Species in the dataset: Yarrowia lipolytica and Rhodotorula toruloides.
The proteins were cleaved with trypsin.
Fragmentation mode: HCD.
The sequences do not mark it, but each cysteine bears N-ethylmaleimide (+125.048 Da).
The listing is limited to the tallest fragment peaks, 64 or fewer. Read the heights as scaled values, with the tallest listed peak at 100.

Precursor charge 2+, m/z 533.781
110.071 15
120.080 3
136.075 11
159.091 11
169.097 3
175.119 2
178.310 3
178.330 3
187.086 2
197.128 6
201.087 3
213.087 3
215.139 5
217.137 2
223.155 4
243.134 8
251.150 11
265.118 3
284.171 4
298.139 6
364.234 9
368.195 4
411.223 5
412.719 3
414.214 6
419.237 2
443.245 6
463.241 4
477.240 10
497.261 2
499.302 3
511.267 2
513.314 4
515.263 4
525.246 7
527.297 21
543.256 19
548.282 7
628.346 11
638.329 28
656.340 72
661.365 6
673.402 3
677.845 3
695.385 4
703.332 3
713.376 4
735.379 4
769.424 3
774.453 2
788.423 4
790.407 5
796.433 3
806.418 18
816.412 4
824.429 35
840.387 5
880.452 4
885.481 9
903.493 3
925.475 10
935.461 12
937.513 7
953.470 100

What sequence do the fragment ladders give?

A neutral mass of 1065.547 Da follows from the precursor at m/z 533.781 with charge 2+.

Reading the y ions from the C-terminus, with water plus a proton (19.018) as the start:
y1 175.119: +156.101 = R
y3 419.237: +244.118 = possibly F + P, or L/I + M (order not shown)
y4 548.282: +129.045 = E
y5 661.365: +113.083 = L/I
y6 824.429: +163.064 = Y
y7 937.513: +113.084 = L/I
The gap from the last y ion to the whole peptide (MH+) is 129.04, which corresponds to E

So far the sequence reads ELYLE[244.118 Da]R, with masses in place of the unread parts. L is written for L/I.

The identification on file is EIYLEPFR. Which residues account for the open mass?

The gap of 244.118 is PF, calculated 244.121.
Its calculated mass is 1065.549 Da, and the precursor gives 1065.547.

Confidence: very high
Assignments:
| m/z | ion |
|---|---|
| 120.08 | immonium F |
| 136.08 | immonium Y |
| 175.12 | y1 |
| 215.14 | a2 |
| 243.13 | b2 |
| 412.72 | y6^2+ |
| 419.24 | y3 |
| 548.28 | y4 |
| 661.37 | y5 |
| 806.42 | y6-H2O |
| 824.43 | y6 |
| 937.51 | y7 |